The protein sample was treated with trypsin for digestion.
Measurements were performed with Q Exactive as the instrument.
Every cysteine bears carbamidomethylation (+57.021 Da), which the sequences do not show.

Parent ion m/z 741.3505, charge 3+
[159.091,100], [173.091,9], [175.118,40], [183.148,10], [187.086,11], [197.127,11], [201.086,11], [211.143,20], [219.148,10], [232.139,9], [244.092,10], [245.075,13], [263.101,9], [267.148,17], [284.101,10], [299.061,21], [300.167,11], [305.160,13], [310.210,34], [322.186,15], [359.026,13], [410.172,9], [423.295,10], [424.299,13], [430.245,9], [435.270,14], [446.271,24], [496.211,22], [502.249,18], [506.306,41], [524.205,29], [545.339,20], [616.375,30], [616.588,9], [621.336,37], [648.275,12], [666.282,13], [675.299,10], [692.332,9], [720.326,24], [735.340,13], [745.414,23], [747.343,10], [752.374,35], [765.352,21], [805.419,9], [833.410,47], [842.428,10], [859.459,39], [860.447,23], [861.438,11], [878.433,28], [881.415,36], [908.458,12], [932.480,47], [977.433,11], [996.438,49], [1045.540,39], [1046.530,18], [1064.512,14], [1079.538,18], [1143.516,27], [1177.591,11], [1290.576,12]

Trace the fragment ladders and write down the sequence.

Taking the precursor at m/z 741.3505 with its charge of 3+, we get a neutral mass of 2221.030 Da.

From the C-terminus, the y series, with water plus one proton (19.018) as its origin:
y1 175.118: +156.100 = R
y2 322.186: +147.068 = F
y3 435.270: +113.084 = L/I
y4 506.306: +71.036 = A
y5 621.336: +115.030 = D
y6 752.374: +131.038 = M
y7 881.415: +129.041 = E
y8 996.438: +115.023 = D
y9 1143.516: +147.078 = F
y10 1290.576: +147.060 = F
What remains between the final y ion and the whole peptide (MH+)? 931.46 = an unassigned stretch

b series, N-terminal end first, starting from the mass of a proton (1.007):
b2 201.086: +200.079 = a mass that would fit A + E
b ion 524.205: +323.119 = a mass that would fit H + W
b ion 720.326: +196.121 = a mass that would fit P + V
b ion 833.410: +113.084 = L/I
b ion 932.480: +99.070 = V
b ion 1079.538: +147.058 = F

The steps fix (200.079 Da)(323.119 Da)(196.121 Da)LVFFDEMDALFR, where a mass stands for residues that they leave open. Read L as L or I.

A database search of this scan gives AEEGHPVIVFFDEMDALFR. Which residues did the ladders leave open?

200.079 Da is AE, whose residues add up to 200.080.
323.119 Da is EGH, whose residues add up to 323.123.
196.121 Da is PV, whose residues add up to 196.121.
Peptide mass: 2221.051 Da (calculated).

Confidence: 0.90
Interpreted peaks: 173.091 (a2); 175.118 (y1); 201.086 (b2); 305.160 (y2-NH3); 310.210 (int PVI); 322.186 (y2); 410.172 (int FFD); 435.270 (y3); 496.211 (a5); 506.306 (y4); 524.205 (b5); 621.336 (y5); 692.332 (a7); 720.326 (b7); 752.374 (y6); 805.419 (a8); 833.410 (b8); 881.415 (y7); 932.480 (b9); 996.438 (y8); 1079.538 (b10); 1143.516 (y9); 1290.576 (y10)